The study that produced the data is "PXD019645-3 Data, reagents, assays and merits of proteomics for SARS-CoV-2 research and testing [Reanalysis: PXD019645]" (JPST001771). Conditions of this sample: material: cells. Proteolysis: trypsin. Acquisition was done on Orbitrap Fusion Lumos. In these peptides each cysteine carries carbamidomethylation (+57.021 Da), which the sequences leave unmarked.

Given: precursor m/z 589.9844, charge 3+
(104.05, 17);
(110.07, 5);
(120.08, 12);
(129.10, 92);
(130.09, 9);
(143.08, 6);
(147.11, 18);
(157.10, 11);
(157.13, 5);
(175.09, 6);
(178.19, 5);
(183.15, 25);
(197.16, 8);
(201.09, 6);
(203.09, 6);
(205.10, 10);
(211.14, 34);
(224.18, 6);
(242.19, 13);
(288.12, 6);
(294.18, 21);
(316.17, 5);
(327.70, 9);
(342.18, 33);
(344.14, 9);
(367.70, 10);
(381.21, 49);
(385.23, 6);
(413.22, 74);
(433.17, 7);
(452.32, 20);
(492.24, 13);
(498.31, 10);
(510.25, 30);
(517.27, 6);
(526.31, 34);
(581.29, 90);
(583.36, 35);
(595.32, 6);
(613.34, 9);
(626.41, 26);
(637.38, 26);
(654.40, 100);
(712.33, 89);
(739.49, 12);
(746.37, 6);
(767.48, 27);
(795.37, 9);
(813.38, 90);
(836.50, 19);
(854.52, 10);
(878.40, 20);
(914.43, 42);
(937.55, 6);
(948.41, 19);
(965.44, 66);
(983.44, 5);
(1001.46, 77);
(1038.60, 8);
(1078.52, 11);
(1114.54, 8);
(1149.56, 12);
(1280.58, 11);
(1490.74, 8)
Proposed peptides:
  KLPLMALSTTMAESFK (high)
Modifications: none
Error: +0.2 ppm
Bonds covered: 13 of 15
Neutral mass: 1766.931 Da
Ions assigned:
m/z 104.05: imm(M)
m/z 120.08: imm(F)
m/z 129.10: y1-H2O
m/z 130.09: y1-NH3
m/z 147.11: y1
m/z 175.09: int(MA-CO)
m/z 183.15: int(LP-CO)
m/z 201.09: int(AE)
m/z 203.09: int(MA)
m/z 211.14: int(LP)
m/z 224.18: b2-H2O
m/z 242.19: b2
m/z 288.12: int(AES)
m/z 294.18: y2
m/z 316.17: int(LMA)
m/z 327.70: b6++
m/z 342.18: int(PLM)
m/z 381.21: y3
m/z 413.22: int(PLMA)
m/z 433.17: int(TMAE)
m/z 452.32: b4
m/z 492.24: y4-H2O
m/z 510.25: y4
m/z 526.31: int(PLMAL)
m/z 581.29: y5
m/z 583.36: b5
m/z 613.34: int(PLMALS)
m/z 626.41: a6
m/z 637.38: b6-NH3
m/z 654.40: b6
m/z 712.33: y6
m/z 739.49: a7
m/z 767.48: b7
m/z 795.37: y7-H2O
m/z 813.38: y7
m/z 836.50: b8-H2O
m/z 854.52: b8
m/z 914.43: y8
m/z 937.55: b9-H2O
m/z 983.44: y9-H2O
m/z 1001.46: y9
m/z 1038.60: b10-H2O
m/z 1114.54: y10